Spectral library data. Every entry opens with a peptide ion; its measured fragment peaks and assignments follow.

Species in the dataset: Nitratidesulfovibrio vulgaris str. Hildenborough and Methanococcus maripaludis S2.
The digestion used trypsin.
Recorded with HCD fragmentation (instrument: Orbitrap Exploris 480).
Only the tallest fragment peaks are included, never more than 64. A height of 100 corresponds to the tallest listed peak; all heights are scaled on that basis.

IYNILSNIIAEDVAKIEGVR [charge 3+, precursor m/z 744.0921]
120.082(9)
129.103(9)
136.076(55) "imm Y"
143.119(6) "internal VA-CO"
171.113(4) "internal VA"
175.119(12) "y1"
185.130(5) "internal IA"
199.182(6) "internal IL-CO"
200.140(37) "internal AK"
202.083(18) "internal SN"
227.177(7) "internal IL"
228.135(25) "internal NI"
230.116(4)
249.161(84) "a2"
277.156(44) "b2"
278.115(26) "internal YN"
284.197(5)
297.157(4) "internal LSN-H2O"
315.167(40) "internal LSN"
331.211(13) "y3"
341.219(15) "internal NIL"
346.178(6)
363.207(4) "a3"
391.199(100) "b3"
400.256(16)
410.243(7)
428.252(31) "internal NILS"
459.260(8)
460.255(13) "y4"
476.288(17) "a4"
499.289(4)
504.282(18) "b4"
524.302(6)
541.336(8)
558.305(4) "y10++"
572.348(6)
573.339(21) "y5"
593.827(16) "y11++"
638.351(5)
650.369(32) "y12++"
655.379(11)
701.439(17) "y6"
706.916(12) "y13++"
763.934(16) "y14++"
772.473(22) "y7"
807.451(70) "y15++"
855.491(8)
863.994(73) "y16++"
871.538(15) "y8"
920.539(20) "y17++"
926.030(4)
969.043(7) "y18-NH3++"
969.544(9) "y9-NH3"
977.559(38) "y18++"
986.569(26) "y9"
990.544(5)
1059.087(9) "y19++"
1115.608(34) "y10"
1186.648(83) "y11"
1299.731(55) "y12"
1412.810(6) "y13"
1413.831(8)
1526.858(6) "y14"
1613.905(8) "y15"
Probability: 0.99

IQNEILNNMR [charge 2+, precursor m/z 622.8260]
101.071(11) "imm Q"
102.055(7) "imm E"
104.053(13) "imm M"
110.071(8)
115.086(6)
120.081(26)
129.103(65)
130.087(11)
131.118(18)
136.076(23)
147.113(18)
157.134(18)
175.120(11) "y1"
185.128(7)
185.164(8)
187.072(10)
187.144(14)
188.073(7)
213.158(7)
225.125(9) "b2-NH3"
228.132(7)
233.097(13)
233.165(14)
240.133(8)
242.151(27) "b2"
249.160(11)
261.091(15)
332.129(16)
395.710(7)
485.231(7) "b4"
510.740(10)
534.245(22) "y4"
557.279(16) "y9-H2O++"
557.763(8) "y9-NH3++"
558.236(11)
579.269(7)
613.778(8)
614.275(12)
647.330(46) "y5"
648.323(7)
661.371(13)
674.387(19)
710.888(7)
745.421(26)
746.395(7)
760.415(31) "y6"
772.382(7)
787.424(7)
799.466(11)
802.461(7)
802.944(7)
804.387(10)
858.505(13)
889.460(25) "y7"
931.509(6)
967.515(10)
1001.518(9)
1003.501(100) "y8"
1044.544(6)
1059.558(7)
1108.566(10)
1114.527(14) "y9-NH3"
1131.558(7) "y9"
1142.512(7)
Probability: 0.99

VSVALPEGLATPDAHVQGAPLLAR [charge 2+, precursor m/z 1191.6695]
106.395(4)
132.468(5)
175.120(8) "y1"
187.109(5) "b2"
227.104(4) "internal PE"
246.157(4) "y2"
258.146(14) "internal SVA"
268.167(17) "b3-H2O"
284.126(5) "internal PEG"
284.198(7) "internal VAL"
286.178(13) "b3"
329.220(7) "a4"
339.206(5) "b4-H2O"
343.241(4)
353.219(21)
354.230(4)
357.215(49) "b4"
369.215(5)
371.230(27) "internal SVAL"
397.209(9) "internal LPEG"
425.280(8)
442.304(16) "a5"
452.289(17) "b5-H2O"
468.245(9) "internal PEGLA"
470.300(15) "b5"
551.285(9)
569.289(8)
569.380(22) "y5"
672.875(5) "y13++"
697.439(14) "y7"
723.397(5) "y14++"
753.419(6) "b8"
781.376(4)
825.499(17) "y8"
843.971(8) "y17++"
866.502(4) "b9"
915.442(4)
924.587(8)
925.546(4)
937.543(6) "b10"
948.013(6) "y19-H2O++"
948.513(12) "y19-NH3++"
957.021(70) "y19++"
957.522(100) "y19++ isotope"
1013.566(11) "y20++"
1014.060(18) "y20++ isotope"
1038.595(4) "b11"
1049.095(6)
1049.579(8)
1061.621(9) "y10"
1099.112(5)
1132.662(20) "y11"
1151.574(3)
1152.063(19)
1152.548(8)
1182.669(6) "precursor-H2O++"
1183.158(12) "precursor-NH3++"
1344.745(59) "y13"
1445.795(20) "y14"
1458.747(4)
1516.833(20) "y15"
1686.949(8) "y17"
1687.930(8)
1913.038(34) "y19"
Probability: 0.99

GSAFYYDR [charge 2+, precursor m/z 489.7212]
117.066(8) "a2"
120.081(47) "imm F"
129.102(59)
130.087(12)
136.076(23) "imm Y"
145.061(10) "b2"
147.113(24)
153.066(6)
157.097(25)
173.129(10)
175.119(23) "y1"
185.092(15)
191.118(16) "internal AF-CO"
198.088(33) "b3-H2O"
199.181(4)
201.124(5)
216.098(11) "b3"
219.113(4) "internal AF"
227.176(5)
233.164(4)
234.146(6)
242.113(5)
264.102(4)
273.121(4) "y2-NH3"
283.144(7)
285.156(4)
290.145(6) "y2"
310.177(30)
313.152(13)
329.182(11)
358.160(5)
381.214(8)
382.177(6) "y5++"
398.238(5)
421.208(12)
426.235(15)
436.181(5) "y3-NH3"
439.219(15)
442.270(6)
453.210(41) "y3"
458.226(4)
474.258(7)
480.709(6)
481.762(14)
484.272(5)
539.317(5)
552.303(12)
571.307(6)
616.273(100) "y4"
623.339(4)
665.394(8)
668.370(6)
669.359(6)
734.369(4)
736.421(5)
738.367(18)
763.343(65) "y5"
777.395(5)
793.446(37)
834.379(23) "y6"
851.454(23)
862.455(4)
865.395(5)
880.479(74)
Probability: 0.99

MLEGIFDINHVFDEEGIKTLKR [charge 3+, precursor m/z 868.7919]
104.053(22) "imm M"
110.072(16) "imm H"
120.081(16) "imm F"
129.103(29)
136.076(16)
143.118(16) "internal GI-CO"
147.114(9)
171.114(14) "internal GI"
172.116(14)
173.131(9)
175.119(19) "y1"
201.124(8)
217.138(100) "a2"
240.136(9)
243.136(8) "internal LE"
245.133(45) "b2"
258.146(9)
300.158(12) "internal LEG"
374.175(12) "b3"
431.196(24) "b4"
516.286(17) "a5"
537.321(6) "y9++"
544.276(10) "b5"
645.441(9) "y5"
726.358(7)
744.408(11)
780.358(8)
781.413(7)
786.435(11) "y13++"
787.423(24)
815.551(10) "y7"
825.458(10)
843.452(20) "y14++"
849.454(8)
851.444(7)
857.448(14)
863.124(8) "precursor-NH3+++"
863.437(7)
899.995(20) "y15++"
913.993(8)
914.480(6)
941.509(6)
949.474(7)
957.511(27) "y16++"
977.018(8)
987.533(10)
1013.576(16)
1022.531(8) "y17-NH3++"
1025.513(7)
1031.049(88) "y17++"
1058.499(8)
1073.646(13) "y9"
1087.591(13) "y18++"
1088.069(9)
1107.583(8) "y19-NH3++"
1115.533(6)
1116.105(56) "y19++"
1171.613(22)
1180.620(64) "y20++"
1183.533(7)
1188.660(9) "y10"
1237.149(12) "y21++"
1335.730(25) "y11"
1434.818(9) "y12"
Probability: 0.99

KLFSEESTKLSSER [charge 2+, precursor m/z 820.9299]
129.102(35)
147.113(9)
175.119(33) "y1"
228.135(6)
231.150(4)
242.185(5) "b2"
260.198(5)
274.187(9)
299.174(5)
389.253(10) "b3"
391.243(8)
403.233(8)
404.234(8)
413.203(5)
431.216(6)
449.171(7)
456.321(4)
476.286(5) "b4"
478.229(14) "y4"
486.257(11)
492.285(11)
512.286(19)
529.312(6)
534.256(5)
544.245(14)
562.258(18)
591.309(12) "y5"
605.330(5) "b5"
626.801(7) "y11++"
646.315(5)
657.320(8)
675.338(8)
691.347(6) "y12-H2O++"
700.341(51) "y12++"
719.407(8) "y6"
734.374(4) "b6"
754.822(4)
756.887(23) "y13++"
760.385(4)
761.373(4)
776.850(4)
777.379(6)
785.390(8)
788.402(5)
790.419(5)
798.863(6)
802.422(60)
803.412(100) "y7-NH3"
811.385(4)
811.927(38) "precursor-H2O++"
814.705(5)
815.041(8)
815.388(5)
907.492(22) "y8"
919.436(6)
920.445(6)
1036.533(17) "y9"
1083.511(7)
1163.632(4) "b10"
1165.572(13) "y10"
1185.605(10)
1252.604(34) "y11"
1399.676(32) "y12"
1512.739(6) "y13"
Probability: 0.99